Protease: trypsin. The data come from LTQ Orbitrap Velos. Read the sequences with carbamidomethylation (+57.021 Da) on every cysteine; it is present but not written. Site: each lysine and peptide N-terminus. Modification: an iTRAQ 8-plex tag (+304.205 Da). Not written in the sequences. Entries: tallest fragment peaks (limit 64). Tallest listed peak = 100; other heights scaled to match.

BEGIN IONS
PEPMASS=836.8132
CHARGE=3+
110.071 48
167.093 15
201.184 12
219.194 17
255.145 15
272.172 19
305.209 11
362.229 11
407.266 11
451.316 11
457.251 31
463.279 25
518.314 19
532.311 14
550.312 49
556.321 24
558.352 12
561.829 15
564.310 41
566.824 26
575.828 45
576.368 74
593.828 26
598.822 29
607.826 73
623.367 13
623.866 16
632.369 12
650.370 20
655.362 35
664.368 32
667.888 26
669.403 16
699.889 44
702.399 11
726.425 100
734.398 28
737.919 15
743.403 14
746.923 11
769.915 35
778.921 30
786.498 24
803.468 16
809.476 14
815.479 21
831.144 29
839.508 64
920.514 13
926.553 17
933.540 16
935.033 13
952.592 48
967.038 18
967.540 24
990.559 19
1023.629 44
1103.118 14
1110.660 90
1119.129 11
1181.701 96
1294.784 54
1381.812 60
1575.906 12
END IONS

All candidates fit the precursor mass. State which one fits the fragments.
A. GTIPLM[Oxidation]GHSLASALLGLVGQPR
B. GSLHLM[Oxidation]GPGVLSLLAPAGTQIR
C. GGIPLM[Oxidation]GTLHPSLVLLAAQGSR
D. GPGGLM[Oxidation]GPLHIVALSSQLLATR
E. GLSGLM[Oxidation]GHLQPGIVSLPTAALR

GTIPLM[Oxidation]GHSLASALLGLVGQPR (A).

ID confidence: 99%
Fragment ions: 110.071 = Imm-H, 255.145 = y2-NH3, 272.172 = y2, 362.229 = b1, 457.251 = y4, 463.279 = b2, 556.321 = y5, 558.352 = b3-H2O, 564.310 = b8++, 576.368 = b3, 598.822 = b9-H2O++, 607.826 = b9++, 655.362 = b10-H2O++, 664.368 = b10++, 669.403 = y6, 699.889 = b11++, 726.425 = y7, 734.398 = b12-H2O++, 743.403 = b12++, 769.915 = b13-H2O++, 778.921 = b13++, 786.498 = b5, 815.479 = precursor-CH4SO+++, 831.144 = precursor-NH3+++, 839.508 = y8, 920.514 = b16++, 926.553 = b7-CH4SO, 933.540 = b6, 935.033 = y19-CH4SO++, 952.592 = y9, 967.038 = y19++, 967.540 = y19++ isotope, 990.559 = b7, 1023.629 = y10, 1110.660 = y11, 1119.129 = b20++, 1181.701 = y12, 1294.784 = y13, 1381.812 = y14, 1575.906 = y16